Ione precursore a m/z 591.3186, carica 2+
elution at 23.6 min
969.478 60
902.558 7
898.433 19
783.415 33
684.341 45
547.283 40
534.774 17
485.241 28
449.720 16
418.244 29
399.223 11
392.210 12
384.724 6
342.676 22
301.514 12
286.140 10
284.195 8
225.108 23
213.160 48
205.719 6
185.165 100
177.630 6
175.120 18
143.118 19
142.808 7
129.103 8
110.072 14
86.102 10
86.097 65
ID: LVADVHEATAR, 99%
Modified residues: none; Calculated monoisotopic mass: 1180.6200 Da; Precursor mass error: +2.2 ppm; Explained intensity: 85%; Cleavages seen: 8 of 10; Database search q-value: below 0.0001; Neutral mass: 1180.623 Da; Order not shown by the fragments: A8-A10
Fragment matches:
175.12: y1 +R
418.24: y4 +ATA
547.28: y5 +E
684.34: y6 +H
342.68: y6++
783.42: y7 +V
392.21: y7++
898.43: y8 +D
449.72: y8++
969.48: y9 +A
485.24: y9++
534.77: y10++ +V
213.16: b2 +LV
284.20: b3 +A
399.22: b4 +D
185.17: a2
286.14: int(VAD)
86.10: imm L/I
110.07: imm H

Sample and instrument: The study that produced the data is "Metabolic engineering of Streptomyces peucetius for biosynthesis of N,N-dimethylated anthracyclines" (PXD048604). organism=Streptomyces peucetius subsp. caesius. enzyme=trypsin. The measurements used Q Exactive HF as the mass spectrometer and HCD for fragmentation.